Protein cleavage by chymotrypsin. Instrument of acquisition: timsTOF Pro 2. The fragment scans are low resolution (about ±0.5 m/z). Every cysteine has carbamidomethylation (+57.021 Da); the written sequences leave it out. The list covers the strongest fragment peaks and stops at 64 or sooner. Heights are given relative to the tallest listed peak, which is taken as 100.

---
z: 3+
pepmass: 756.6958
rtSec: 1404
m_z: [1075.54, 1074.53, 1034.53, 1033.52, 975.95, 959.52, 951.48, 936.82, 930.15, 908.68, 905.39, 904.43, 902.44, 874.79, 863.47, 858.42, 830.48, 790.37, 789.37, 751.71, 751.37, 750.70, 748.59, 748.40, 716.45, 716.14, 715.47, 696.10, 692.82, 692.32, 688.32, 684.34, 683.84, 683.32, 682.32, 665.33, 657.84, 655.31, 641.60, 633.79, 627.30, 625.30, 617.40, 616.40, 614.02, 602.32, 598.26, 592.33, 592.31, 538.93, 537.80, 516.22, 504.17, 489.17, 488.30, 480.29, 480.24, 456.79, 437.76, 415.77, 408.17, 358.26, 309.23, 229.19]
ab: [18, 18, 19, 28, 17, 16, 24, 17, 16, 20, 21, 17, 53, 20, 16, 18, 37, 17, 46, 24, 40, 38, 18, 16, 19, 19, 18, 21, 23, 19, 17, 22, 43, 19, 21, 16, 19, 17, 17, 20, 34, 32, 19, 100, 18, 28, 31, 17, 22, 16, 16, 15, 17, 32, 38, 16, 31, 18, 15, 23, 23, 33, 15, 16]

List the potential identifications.
GLMRDDTIYEDEDVKEAIR
Confidence in the match: very strong
Alternatives: none in contention

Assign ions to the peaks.
358.26	y6++
415.77	y7++
480.24	y8++
488.30	y4
537.80	y9++
598.26	b10++
602.32	y10++
616.40	y5
617.40	y5 isotope
655.31	b11++
683.84	y11++
688.32	b6
715.47	y6
750.70	parent-H2O+++
789.37	b7
790.37	b7 isotope
830.48	y7
902.44	b8
959.52	y8
1074.53	y9

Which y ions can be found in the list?
y4, y5, y6, y7, y8, y9, y10 and y11.

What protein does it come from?
Cytochrome b-c1 complex subunit 7 (UQCRB, P14927), residues 31 to 49.

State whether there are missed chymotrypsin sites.
It contains 2, located after L2 and Y9.

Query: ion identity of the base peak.
The ion y5 gives the peak at m/z 616.40; it corresponds to the last 5 residues (KEAIR), charge 1+.